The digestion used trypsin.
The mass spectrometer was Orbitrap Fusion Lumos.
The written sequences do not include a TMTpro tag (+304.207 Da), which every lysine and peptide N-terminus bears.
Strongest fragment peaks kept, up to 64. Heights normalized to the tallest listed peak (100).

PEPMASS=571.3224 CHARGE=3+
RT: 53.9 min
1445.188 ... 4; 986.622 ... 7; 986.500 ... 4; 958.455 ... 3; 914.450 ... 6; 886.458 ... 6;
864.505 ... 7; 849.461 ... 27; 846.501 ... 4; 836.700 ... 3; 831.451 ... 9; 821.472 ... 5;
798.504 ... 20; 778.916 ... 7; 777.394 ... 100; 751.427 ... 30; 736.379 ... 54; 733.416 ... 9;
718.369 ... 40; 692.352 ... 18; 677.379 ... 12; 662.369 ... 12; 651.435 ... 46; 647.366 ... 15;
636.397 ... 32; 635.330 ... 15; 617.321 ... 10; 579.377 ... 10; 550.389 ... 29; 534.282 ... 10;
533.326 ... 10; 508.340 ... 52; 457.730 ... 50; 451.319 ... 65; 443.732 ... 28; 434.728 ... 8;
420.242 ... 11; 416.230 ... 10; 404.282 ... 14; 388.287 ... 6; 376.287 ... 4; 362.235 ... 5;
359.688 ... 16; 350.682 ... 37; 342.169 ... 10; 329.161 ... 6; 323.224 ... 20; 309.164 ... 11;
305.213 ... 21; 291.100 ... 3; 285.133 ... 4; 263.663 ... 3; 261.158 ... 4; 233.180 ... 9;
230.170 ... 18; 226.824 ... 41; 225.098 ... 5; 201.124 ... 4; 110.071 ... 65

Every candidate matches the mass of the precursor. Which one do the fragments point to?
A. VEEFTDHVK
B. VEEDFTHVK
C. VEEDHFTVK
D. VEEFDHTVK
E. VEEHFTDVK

Candidate C. How many b and y ions match? 5 for A, 6 for B, 10 for C, 6 for D and 5 for E.

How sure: secure, 99%
Peak annotations:
451.32: y1
550.39: y2
651.44: y3
798.50: y4
404.28: b1
533.33: b2
662.37: b3
777.39: b4
914.45: b5
457.73: b5++
376.29: a1
886.46: a5
110.07: imm. H
305.21: intact tag